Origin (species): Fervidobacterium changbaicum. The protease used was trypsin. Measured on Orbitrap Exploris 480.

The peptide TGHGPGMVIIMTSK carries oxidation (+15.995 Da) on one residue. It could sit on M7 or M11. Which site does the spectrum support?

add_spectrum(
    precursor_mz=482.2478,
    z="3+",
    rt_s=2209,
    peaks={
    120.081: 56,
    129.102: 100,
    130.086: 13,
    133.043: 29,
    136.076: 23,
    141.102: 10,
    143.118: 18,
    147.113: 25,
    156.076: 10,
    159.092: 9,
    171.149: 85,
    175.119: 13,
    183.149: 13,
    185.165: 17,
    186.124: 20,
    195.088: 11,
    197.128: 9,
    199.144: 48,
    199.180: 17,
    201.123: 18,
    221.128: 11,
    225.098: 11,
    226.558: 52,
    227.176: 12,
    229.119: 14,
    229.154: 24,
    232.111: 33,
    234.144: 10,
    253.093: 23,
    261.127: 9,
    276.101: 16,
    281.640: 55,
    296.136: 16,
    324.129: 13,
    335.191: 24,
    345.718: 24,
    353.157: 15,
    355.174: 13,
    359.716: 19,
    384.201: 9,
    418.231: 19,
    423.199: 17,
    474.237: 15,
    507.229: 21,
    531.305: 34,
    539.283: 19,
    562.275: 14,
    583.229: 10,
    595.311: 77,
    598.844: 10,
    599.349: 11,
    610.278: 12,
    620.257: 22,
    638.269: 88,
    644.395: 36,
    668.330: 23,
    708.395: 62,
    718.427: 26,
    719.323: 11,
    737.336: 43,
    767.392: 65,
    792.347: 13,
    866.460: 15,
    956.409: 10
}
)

Modification at M11 explains y5 at 595.311, b7 at 638.269 and y6 at 708.395; modification at M7 does not. The modification is on M11: TGHGPGMVIIM(ox)TSK.

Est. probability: 99%
Marked peaks: 129.10 (y1-18), 130.09 (y1-17), 147.11 (y1), 159.09 (y3-18^2), 234.14 (y2), 296.14 (b3), 335.19 (y3), 353.16 (b4), 418.23 (y4-64), 507.23 (b6), 595.31 (y5), 610.28 (a7), 620.26 (b7-18), 638.27 (b7), 644.40 (y6-64), 708.40 (y6), 719.32 (b8-18), 737.34 (b8)